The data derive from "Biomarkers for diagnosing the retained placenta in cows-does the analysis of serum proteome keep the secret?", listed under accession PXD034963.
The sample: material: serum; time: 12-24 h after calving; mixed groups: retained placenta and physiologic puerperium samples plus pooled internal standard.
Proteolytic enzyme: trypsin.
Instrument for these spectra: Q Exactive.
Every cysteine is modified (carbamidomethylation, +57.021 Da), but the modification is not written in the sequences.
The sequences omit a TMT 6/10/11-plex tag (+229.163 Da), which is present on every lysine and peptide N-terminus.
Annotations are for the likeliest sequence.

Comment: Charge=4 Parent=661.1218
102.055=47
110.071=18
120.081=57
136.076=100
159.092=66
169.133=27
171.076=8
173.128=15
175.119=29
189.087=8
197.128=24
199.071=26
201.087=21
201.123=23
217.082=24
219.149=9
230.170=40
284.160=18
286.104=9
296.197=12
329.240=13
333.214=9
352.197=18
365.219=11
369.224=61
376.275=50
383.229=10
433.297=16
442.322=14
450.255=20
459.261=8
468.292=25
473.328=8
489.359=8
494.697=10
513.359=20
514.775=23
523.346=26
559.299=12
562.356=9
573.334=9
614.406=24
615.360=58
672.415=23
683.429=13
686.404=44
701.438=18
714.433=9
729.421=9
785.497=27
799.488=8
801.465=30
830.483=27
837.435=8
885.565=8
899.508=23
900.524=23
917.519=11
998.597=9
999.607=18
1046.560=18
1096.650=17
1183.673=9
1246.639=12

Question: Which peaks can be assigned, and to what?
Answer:
102.055 imm E
120.081 imm F
175.119 y1
230.170 whole tag
284.160 int(SPV)
296.197 int(PVV)
329.240 b1
352.197 y3-17
369.224 y3
383.229 int(SPVV)
442.322 b2
468.292 y4
513.359 b3
614.406 b4
615.360 y5
683.429 b5-18
701.438 b5
714.433 y6
801.465 y7
830.483 b6
899.508 b7-18
900.524 y8
917.519 b7
999.607 y9
1046.560 b8
1096.650 y10
1183.673 y11
1246.639 b10

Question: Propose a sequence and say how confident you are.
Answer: VIATSESEAEVLSPVVSVFVPPR (0.99)